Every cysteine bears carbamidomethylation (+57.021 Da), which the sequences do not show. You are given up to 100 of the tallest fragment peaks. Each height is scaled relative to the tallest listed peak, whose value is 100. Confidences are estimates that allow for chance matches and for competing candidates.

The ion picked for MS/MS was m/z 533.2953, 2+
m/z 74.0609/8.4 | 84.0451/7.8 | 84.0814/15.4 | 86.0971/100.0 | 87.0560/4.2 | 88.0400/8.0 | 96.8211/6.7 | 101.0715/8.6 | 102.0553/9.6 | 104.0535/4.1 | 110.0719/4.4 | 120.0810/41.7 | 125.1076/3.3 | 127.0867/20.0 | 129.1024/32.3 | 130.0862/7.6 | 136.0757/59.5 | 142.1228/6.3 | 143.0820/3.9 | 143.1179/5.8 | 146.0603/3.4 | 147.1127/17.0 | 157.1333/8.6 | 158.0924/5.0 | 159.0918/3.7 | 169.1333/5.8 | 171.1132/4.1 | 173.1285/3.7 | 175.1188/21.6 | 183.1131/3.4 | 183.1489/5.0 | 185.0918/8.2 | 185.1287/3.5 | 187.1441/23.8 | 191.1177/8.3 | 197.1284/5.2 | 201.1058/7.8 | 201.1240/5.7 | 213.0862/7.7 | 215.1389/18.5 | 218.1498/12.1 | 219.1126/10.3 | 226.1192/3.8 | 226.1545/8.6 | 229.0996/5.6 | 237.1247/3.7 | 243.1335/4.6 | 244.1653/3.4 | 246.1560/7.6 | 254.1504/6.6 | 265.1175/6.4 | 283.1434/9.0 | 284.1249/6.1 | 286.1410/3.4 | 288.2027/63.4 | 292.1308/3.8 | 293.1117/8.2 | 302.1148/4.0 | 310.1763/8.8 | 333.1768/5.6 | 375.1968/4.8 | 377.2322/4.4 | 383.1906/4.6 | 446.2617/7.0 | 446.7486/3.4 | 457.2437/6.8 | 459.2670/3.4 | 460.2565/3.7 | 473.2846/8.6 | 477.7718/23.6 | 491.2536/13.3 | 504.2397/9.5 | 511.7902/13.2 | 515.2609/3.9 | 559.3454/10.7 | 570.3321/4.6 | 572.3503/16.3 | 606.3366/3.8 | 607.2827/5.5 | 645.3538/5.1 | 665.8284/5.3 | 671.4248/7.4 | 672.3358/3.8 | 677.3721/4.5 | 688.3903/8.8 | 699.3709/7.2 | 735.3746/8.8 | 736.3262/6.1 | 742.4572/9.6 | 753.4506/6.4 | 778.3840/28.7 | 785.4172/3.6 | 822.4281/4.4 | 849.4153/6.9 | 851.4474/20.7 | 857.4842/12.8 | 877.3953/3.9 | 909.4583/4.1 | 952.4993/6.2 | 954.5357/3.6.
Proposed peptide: LTYEIIDAK - secure, 99%
Mods: none
Formula: C49H80N10O16
Calculated monoisotopic mass: 1064.5754 Da
Precursor error: +0.6 ppm
Intensity explained: 38%
Backbone bonds with an ion: 8 of 8
Neutral mass: 1064.576 Da
Stretches of unproven order: none
Peak labels:
  86.0971 imm L/I
  136.0757 imm Y
  129.1024 y1-H2O
  187.1441 a2
  851.4474 y7
  215.1389 b2
  147.1127 y1
  84.0814 imm K-NH3
  218.1498 y2
  559.3454 y5
  102.0553 imm E
  688.3903 y6
  74.0609 imm T
  88.0400 imm D
  84.0451 imm E-H2O
  130.0862 y1-NH3
  446.2617 y4
  952.4993 y8
  201.1240 y2-NH3
  333.1768 y3
  197.1284 b2-H2O

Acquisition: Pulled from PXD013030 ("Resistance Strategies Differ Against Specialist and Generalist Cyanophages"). The sample: organism: Synechococcus; treatment: uninfected. The digesting enzyme was trypsin. Instrument used: Q Exactive. Fragmentation used: HCD.